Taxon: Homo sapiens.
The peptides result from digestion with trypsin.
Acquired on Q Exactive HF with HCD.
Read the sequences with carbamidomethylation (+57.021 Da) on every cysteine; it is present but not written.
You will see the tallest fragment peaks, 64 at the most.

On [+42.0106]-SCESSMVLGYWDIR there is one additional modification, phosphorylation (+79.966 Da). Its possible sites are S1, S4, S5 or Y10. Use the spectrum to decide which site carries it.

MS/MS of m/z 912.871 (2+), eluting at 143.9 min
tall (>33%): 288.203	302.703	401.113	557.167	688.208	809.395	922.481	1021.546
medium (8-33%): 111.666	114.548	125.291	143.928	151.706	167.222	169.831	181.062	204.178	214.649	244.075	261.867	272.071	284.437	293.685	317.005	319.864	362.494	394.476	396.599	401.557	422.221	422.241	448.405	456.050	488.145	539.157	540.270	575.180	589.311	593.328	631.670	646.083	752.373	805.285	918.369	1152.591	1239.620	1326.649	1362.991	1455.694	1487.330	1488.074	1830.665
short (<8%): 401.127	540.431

site: S1 | peptide: [+42.0106]-S[+79.9663]CESSMVLGYWDIR. y11 at 1326.649 and y12 at 1455.694: consistent with S1, not with S4. Ion(s) y10 at 1239.620, y11 at 1326.649 and y12 at 1455.694: match for S1, no match for S5. y6 at 809.395, y7 at 922.481 and y8 at 1021.546 will fit S1 but will not fit Y10.

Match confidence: confident
Assigned peaks: b2-H3PO4 (272.071); y2 (288.203); b3-H3PO4 (401.113); b4-H3PO4 (488.145); b5-H3PO4 (575.180); y4 (589.311); y5 (752.373); b7-H3PO4 (805.285); y6 (809.395); b8-H3PO4 (918.369); y7 (922.481); y8 (1021.546); y9 (1152.591); y10 (1239.620); y11 (1326.649); y12 (1455.694)